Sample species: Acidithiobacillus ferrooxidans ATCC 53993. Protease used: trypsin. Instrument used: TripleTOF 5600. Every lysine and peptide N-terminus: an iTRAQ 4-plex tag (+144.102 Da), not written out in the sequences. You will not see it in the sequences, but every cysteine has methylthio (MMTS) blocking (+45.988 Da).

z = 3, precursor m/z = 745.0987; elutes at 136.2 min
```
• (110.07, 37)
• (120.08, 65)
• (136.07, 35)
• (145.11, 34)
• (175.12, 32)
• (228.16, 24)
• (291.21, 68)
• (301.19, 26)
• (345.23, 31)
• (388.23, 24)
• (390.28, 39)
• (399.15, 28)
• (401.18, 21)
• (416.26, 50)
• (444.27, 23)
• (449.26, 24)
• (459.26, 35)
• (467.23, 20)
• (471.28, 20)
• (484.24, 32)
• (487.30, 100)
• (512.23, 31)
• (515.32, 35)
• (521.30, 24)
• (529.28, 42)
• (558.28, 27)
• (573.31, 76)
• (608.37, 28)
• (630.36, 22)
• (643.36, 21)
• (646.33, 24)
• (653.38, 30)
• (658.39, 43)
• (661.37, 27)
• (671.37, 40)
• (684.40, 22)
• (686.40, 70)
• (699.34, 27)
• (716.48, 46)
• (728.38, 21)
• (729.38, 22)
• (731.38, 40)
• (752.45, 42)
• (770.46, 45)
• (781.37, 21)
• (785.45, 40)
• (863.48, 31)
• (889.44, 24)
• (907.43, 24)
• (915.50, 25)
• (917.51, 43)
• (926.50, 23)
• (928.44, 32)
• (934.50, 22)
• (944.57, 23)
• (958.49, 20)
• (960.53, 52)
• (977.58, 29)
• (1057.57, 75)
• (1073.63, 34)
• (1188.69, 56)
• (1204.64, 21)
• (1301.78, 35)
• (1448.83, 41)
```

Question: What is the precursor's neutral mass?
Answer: 2232.274 Da; that is (m/z − 1.00728) times 3.

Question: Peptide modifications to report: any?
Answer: None.

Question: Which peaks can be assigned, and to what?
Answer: y1 at 175.12, y3 at 345.23, y5 at 716.48, y6(2+) at 416.26, y8 at 1073.63, y9 at 1188.69, y11 at 1448.83, b3 at 459.26, b5 at 573.31, b6 at 686.40, b7 at 785.45, b8-NH3 at 915.50, internal-DKV at 487.30, internal-EIDK at 630.36, imm(F) at 120.08

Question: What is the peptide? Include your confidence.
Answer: VQSGGIVFIDEIDKVAVR
Confidence: high, 99%
Runners-up: none in contention

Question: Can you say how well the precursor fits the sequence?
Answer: Error in ppm: +0.9 (calculated m/z 745.0980).

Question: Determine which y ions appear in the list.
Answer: y1, y3, y5, y6, y8, y9 and y11.

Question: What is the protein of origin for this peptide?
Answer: ATP-dependent protease ATPase subunit HslU (hslU, B5ENS6), residues 243 to 260.

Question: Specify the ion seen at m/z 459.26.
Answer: m/z 459.26 is identified as b3, representing the first 3 residues (VQS), charge 1+.